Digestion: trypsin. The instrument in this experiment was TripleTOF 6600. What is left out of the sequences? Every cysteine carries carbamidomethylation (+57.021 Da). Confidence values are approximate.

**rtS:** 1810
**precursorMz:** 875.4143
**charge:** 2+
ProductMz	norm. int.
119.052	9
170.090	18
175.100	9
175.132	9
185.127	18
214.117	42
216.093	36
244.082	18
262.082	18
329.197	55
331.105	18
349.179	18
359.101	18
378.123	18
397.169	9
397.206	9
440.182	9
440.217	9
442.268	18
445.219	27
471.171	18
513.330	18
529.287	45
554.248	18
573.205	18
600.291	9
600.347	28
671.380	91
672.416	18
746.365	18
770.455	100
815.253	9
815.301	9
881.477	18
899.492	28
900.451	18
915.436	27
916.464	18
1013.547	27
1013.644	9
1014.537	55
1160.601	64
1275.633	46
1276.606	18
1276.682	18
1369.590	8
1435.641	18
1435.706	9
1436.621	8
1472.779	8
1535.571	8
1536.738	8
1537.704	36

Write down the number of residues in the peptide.
16 amino acid residues.

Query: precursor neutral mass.
The m/z less the proton mass (1.00728), all multiplied by 2, is 1748.814 Da.

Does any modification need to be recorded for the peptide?
None.

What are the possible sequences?
VNTCDFNEVASAIGPR (confident, 99%)

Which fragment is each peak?
329.20,y3
600.35,y6
671.38,y7
770.46,y8
899.49,y9
1013.55,y10
1160.60,y11
1275.63,y12
1435.64,y13
1536.74,y14
214.12,b2
881.48,y9-H2O
573.21,b5-NH3
185.13,internal-AI

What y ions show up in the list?
y3, y6, y7, y8, y9, y10, y11, y12, y13 and y14.

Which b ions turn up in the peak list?
b2.

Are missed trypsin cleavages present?
Zero.

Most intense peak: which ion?
Peak at m/z 770.455, assigned y8: the last 8 residues (VASAIGPR), charge 1+.